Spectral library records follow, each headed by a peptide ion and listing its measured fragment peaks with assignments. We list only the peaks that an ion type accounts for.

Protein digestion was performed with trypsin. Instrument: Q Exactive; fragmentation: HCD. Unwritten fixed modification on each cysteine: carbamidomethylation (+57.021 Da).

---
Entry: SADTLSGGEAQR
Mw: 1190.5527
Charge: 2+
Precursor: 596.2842
mz: [86.097, 131.082, 159.076, 175.119, 217.081, 274.104, 288.119, 357.140, 374.215, 375.151, 617.299, 704.331, 918.468, 1033.482]
ab: [14, 32, 31, 20, 15, 16, 6, 16, 9, 12, 34, 100, 9, 9]
assignment: ["immonium L/I", "a2", "b2", "y1", "internal DT", "b3", "internal ADT", "b4-H2O", "y3", "b4", "y6", "y7", "y9", "y10"]
Certainty: firm

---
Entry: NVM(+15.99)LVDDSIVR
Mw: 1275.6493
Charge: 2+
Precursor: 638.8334
mz: [175.119, 186.123, 214.118, 361.152, 474.300, 589.326, 704.354, 803.422, 916.507, 999.539]
ab: [74, 100, 27, 33, 34, 34, 65, 56, 51, 57]
assignment: ["y1", "a2", "b2", "b3", "y4", "y5", "y6", "y7", "y8", "y9-CH4SO"]
Certainty: firm

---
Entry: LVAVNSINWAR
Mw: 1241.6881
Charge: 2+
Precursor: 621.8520
mz: [86.097, 87.056, 143.118, 171.112, 173.128, 175.119, 185.165, 201.123, 213.160, 284.196, 285.155, 529.251, 546.276, 659.361, 746.392, 843.403, 860.437, 942.470, 959.502, 1012.521, 1030.541]
ab: [100, 7, 22, 22, 6, 27, 83, 8, 55, 32, 5, 5, 17, 11, 20, 6, 53, 5, 28, 5, 62]
assignment: ["immonium L/I", "immonium N", "internal VA-CO", "internal VA", "internal SI-CO", "y1", "a2", "internal SI", "b2", "b3", "internal AVN", "y4-NH3", "y4", "y5", "y6", "y7-NH3", "y7", "y8-NH3", "y8", "y9-H2O", "y9"]
Certainty: firm